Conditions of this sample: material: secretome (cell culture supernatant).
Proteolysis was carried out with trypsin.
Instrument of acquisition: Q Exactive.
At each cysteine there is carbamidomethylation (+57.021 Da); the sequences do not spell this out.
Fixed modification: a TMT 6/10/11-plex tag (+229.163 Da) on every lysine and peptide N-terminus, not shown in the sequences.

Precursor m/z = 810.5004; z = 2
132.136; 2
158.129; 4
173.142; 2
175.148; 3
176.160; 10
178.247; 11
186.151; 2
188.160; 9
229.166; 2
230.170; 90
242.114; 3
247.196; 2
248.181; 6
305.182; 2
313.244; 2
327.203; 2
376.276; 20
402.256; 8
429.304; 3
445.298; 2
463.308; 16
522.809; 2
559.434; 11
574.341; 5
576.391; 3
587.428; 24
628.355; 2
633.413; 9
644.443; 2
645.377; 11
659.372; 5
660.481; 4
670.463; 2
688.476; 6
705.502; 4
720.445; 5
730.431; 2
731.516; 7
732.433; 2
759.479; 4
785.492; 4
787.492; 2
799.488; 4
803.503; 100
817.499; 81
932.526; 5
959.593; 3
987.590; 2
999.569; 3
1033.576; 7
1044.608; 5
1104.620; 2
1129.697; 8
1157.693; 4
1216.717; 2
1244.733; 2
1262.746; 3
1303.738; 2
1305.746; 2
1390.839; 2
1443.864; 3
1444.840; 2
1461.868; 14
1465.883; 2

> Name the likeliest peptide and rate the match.
- KTDPSGLSK - 0.99

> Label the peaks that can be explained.
376.276 (y1); 463.308 (y2); 576.391 (y3); 633.413 (y4); 720.445 (y5); 817.499 (y6); 932.526 (y7); 1033.576 (y8); 587.428 (b1); 688.476 (b2); 803.503 (b3); 987.590 (b5); 1044.608 (b6); 522.809 (b6²⁺); 1157.693 (b7); 1244.733 (b8); 445.298 (y2-H2O); 799.488 (y6-H2O); 670.463 (b2-H2O); 785.492 (b3-H2O); 559.434 (a1); 660.481 (a2); 959.593 (a5); 1129.697 (a7); 242.114 (int PSG); 230.170 (whole tag)